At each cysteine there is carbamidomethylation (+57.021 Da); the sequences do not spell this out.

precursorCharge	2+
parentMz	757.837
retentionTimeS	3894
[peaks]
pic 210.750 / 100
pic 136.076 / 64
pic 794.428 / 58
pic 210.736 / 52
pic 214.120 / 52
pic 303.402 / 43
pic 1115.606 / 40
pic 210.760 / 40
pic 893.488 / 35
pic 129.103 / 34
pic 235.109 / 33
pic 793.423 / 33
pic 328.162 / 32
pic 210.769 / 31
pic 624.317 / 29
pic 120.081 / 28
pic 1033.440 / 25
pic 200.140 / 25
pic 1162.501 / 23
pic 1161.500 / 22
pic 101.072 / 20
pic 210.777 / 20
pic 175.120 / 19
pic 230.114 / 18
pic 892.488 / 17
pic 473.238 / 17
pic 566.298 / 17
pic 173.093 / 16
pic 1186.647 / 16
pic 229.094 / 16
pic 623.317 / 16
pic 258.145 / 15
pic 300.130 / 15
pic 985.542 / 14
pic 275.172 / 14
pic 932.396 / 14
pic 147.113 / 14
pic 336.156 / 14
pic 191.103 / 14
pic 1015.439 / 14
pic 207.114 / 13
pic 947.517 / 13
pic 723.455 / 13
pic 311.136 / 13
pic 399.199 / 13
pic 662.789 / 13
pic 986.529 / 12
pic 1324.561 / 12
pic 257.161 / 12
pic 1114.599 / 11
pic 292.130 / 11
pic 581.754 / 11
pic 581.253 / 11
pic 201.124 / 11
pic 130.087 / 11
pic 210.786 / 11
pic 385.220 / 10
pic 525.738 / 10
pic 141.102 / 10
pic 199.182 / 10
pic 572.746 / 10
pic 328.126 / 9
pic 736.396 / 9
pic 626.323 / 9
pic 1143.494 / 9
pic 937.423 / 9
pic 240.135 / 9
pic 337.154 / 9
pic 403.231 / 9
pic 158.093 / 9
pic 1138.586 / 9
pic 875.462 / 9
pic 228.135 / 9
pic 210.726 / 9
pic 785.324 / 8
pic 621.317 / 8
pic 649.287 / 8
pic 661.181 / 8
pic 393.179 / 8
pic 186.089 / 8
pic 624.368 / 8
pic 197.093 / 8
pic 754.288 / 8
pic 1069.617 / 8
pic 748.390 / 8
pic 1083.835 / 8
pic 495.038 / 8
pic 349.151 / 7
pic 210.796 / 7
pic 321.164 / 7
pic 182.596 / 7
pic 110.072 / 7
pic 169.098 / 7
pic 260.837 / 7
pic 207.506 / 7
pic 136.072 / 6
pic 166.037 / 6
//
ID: KTCHEEFTQYAT
Confidence in the match: 0.75
Other contenders: none close
Observed mass: 1513.659 Da
Fragment matches:
y2	191.103
b6	785.324
b7	932.396
b8	1033.440
b9	1161.500
b9++	581.253
b10	1324.561
b10++	662.789
y2-H2O	173.093
y3-H2O	336.156
b8-H2O	1015.439
b9-H2O	1143.494
Imm-Q	101.072
Imm-H	110.072
Imm-F	120.081
Imm-Y	136.076
b9++ 13C	581.754
b9 13C	1162.501

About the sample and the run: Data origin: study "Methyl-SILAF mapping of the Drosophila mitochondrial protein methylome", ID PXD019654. The sample originates from Drosophila melanogaster. Proteins were digested with trypsin. Fragmentation type: HCD.